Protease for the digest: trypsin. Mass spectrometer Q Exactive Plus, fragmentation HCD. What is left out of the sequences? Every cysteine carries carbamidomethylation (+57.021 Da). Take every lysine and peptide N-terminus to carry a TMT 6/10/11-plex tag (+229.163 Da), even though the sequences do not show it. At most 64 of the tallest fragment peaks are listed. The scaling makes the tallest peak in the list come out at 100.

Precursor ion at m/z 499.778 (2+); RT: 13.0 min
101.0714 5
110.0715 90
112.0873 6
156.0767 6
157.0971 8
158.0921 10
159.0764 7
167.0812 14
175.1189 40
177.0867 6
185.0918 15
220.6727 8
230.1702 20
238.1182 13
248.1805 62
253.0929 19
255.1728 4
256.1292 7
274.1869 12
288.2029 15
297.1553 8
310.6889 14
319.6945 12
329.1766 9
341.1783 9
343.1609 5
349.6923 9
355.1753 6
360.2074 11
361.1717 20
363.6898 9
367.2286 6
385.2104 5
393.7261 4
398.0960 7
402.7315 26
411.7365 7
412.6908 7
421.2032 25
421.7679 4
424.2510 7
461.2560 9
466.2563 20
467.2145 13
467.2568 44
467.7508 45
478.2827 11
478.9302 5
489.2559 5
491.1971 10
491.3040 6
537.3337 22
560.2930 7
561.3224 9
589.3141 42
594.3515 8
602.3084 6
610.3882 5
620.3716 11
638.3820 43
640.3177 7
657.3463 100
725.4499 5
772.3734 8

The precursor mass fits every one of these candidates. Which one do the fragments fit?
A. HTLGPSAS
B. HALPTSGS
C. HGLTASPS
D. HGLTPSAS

Option D.

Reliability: fairly high, 95%
Ions assigned:
110.0715 → immonium H
159.0764 → y2-H2O+
177.0867 → y2+
230.1702 → intact tag
238.1182 → int. PSA-H2O
256.1292 → int. PSA
310.6889 → b4-H2O++
319.6945 → b4++
343.1609 → y4-H2O+
361.1717 → y4+
367.2286 → b1+
402.7315 → b6-H2O++
411.7365 → b6++
424.2510 → b2+
537.3337 → b3+
610.3882 → a4+
620.3716 → b4-H2O+
638.3820 → b4+